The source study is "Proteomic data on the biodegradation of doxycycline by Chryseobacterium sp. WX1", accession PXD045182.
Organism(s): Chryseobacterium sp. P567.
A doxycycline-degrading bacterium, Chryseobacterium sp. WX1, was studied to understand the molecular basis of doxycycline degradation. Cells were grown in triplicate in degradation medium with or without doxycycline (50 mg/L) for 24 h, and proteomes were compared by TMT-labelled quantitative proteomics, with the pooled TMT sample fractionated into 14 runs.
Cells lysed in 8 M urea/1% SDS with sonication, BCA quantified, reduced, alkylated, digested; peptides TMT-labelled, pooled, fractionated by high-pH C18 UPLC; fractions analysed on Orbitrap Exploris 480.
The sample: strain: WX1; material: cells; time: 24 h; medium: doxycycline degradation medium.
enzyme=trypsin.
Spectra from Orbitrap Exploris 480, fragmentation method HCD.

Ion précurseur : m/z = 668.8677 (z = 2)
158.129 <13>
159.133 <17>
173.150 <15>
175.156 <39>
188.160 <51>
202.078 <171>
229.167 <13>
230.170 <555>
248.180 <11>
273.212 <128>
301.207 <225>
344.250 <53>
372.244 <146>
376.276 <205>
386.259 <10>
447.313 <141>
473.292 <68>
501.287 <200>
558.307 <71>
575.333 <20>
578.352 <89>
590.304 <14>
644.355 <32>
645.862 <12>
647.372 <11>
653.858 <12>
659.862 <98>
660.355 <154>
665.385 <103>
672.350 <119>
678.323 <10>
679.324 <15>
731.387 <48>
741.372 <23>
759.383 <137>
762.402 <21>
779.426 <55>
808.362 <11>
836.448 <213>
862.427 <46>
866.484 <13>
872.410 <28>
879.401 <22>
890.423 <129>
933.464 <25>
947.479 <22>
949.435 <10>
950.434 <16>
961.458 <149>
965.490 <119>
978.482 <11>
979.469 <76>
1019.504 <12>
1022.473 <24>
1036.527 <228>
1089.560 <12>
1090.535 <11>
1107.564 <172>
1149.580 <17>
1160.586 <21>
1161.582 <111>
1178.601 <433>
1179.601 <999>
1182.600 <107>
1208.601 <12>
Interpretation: [TMT6plex]-AAEGNSMAK[TMT6plex]
Match confidence: 0.99
PTMs: a TMT 6/10/11-plex tag on the N-terminus and a TMT 6/10/11-plex tag on K9
Formula: C50[13C]8H99N13[15N]2O18S
Backbone bonds with an ion: 8 of 8
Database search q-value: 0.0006
Annotated peaks: tag ion (230.170), a1 (273.212), b1 (301.207), a2 (344.250), b2 (372.244), y1 (376.276), y2 (447.313), a3 (473.292), b3 (501.287), b4 (558.307), y3 (578.352), a5 (644.355), y4-H2O (647.372), prec-H2O++ (659.862), prec-NH3++ (660.355), y4 (665.385), b5 (672.350), a6 (731.387), b6-H2O (741.372), b6 (759.383), y5-NH3 (762.402), y5 (779.426), y6 (836.448), a7 (862.427), b7-H2O (872.410), b7 (890.423), a8 (933.464), y7-H2O (947.479), b8 (961.458), y7 (965.490), y8-NH3 (1019.504), y8 (1036.527)